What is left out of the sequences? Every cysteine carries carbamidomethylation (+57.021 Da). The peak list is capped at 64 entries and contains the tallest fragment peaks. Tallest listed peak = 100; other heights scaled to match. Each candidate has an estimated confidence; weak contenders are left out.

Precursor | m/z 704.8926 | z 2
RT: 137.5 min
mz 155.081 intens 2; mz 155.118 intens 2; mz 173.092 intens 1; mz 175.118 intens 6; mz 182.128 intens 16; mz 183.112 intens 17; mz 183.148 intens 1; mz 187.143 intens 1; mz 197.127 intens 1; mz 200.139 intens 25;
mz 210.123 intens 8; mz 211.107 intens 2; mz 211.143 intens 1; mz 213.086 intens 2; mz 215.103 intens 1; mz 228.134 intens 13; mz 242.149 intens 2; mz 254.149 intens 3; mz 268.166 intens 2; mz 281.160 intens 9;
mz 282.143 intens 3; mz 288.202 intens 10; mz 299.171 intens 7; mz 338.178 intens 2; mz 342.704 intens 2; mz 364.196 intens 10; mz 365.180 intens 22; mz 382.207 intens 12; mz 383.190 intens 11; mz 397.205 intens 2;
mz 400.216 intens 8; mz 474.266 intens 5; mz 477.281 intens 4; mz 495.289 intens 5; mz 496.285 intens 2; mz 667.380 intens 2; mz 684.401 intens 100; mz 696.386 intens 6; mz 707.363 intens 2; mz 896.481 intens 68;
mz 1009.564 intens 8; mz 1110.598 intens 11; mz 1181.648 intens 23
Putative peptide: QVATLPDPIGEIR
Match probability: 99%
Alternative assignments: none
PTMs: none | Precursor mass error: -1.1 ppm | Bonds covered: 8 of 12 | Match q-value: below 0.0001 | Precursor neutral mass: 1407.771 Da | Order not fixed by the main ion series: Q1-V2, P6-D7, P8-I9, G10-E11
Peak annotations:
int AT-H2O: 155.081
int AT: 173.092
y1: 175.118
int LP-CO: 183.148
a2: 200.139
b2-H2O: 210.123
b2-NH3: 211.107
int LP: 211.143
int PD: 213.086
b2: 228.134
int PIG: 268.166
b3-H2O: 281.160
b3-NH3: 282.143
y2: 288.202
b3: 299.171
y6++: 342.704
b4-H2O: 382.207
b4-NH3: 383.190
int PIGE: 397.205
b4: 400.216
y4: 474.266
b5-H2O: 495.289
y6-NH3: 667.380
y6: 684.401
b7-H2O: 707.363
y8: 896.481
y9: 1009.564
y11: 1181.648

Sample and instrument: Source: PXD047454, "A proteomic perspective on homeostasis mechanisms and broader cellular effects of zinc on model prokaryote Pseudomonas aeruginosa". Sample species: Pseudomonas aeruginosa PAO1. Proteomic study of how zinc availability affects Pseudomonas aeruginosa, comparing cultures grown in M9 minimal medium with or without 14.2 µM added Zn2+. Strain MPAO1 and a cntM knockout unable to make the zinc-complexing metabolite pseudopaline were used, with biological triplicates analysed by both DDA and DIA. Recorded for this sample: material: cells; medium: M9 minimal medium; time: 16 h (mid-log phase). The digest was prepared with trypsin. The instrument was Q Exactive.